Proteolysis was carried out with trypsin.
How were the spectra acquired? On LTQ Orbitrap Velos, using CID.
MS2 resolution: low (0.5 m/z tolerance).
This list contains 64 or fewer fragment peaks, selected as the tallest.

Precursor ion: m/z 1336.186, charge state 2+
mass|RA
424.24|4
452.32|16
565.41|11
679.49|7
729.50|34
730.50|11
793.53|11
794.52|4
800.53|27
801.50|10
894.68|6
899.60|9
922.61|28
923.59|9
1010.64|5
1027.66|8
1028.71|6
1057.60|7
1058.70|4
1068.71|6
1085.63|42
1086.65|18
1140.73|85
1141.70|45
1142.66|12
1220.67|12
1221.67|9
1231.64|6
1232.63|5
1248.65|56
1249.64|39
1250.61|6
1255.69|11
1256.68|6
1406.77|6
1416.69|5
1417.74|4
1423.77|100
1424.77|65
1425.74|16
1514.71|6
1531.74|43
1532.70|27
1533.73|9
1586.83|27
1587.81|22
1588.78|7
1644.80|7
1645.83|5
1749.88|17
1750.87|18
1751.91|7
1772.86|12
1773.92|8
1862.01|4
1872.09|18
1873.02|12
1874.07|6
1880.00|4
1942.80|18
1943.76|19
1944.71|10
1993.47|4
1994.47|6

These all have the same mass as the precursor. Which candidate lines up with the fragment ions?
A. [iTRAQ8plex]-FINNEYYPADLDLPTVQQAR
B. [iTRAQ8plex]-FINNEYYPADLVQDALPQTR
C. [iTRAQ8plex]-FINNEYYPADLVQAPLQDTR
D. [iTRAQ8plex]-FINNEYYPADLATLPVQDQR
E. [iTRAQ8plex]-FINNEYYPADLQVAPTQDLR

E, that is, [iTRAQ8plex]-FINNEYYPADLQVAPTQDLR. The counts of b and y ions that match are 17 for A, 18 for B, 20 for C, 16 for D and 22 for E.

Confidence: 0.99
Assignments: y6 at 729.50, y7 at 800.53, y8 at 899.60, y9 at 1027.66, y10 at 1140.73, y11 at 1255.69, y13 at 1423.77, y14 at 1586.83, y15 at 1749.88, b1 at 452.32, b2 at 565.41, b3 at 679.49, b4 at 793.53, b5 at 922.61, b6 at 1085.63, b7 at 1248.65, b9 at 1416.69, b10 at 1531.74, b11 at 1644.80, b12 at 1772.86, b13 at 1872.09, y9-NH3 at 1010.64, y13-NH3 at 1406.77, y16-NH3 at 1862.01, b6-NH3 at 1068.71, b7-NH3 at 1231.64, b10-NH3 at 1514.71, a1 at 424.24, a5 at 894.68, a6 at 1057.60, a7 at 1220.67, y6+i at 730.50, b4+i at 794.52, y7+i at 801.50, b5+i at 923.59, y9+i at 1028.71, b6+i at 1086.65, y10+i at 1141.70, b7-NH3+i at 1232.63, b7+i at 1249.64, y11+i at 1256.68, b9+i at 1417.74, y13+i at 1424.77, b10+i at 1532.70, y14+i at 1587.81, b11+i at 1645.83, y15+i at 1750.87, b12+i at 1773.92, b13+i at 1873.02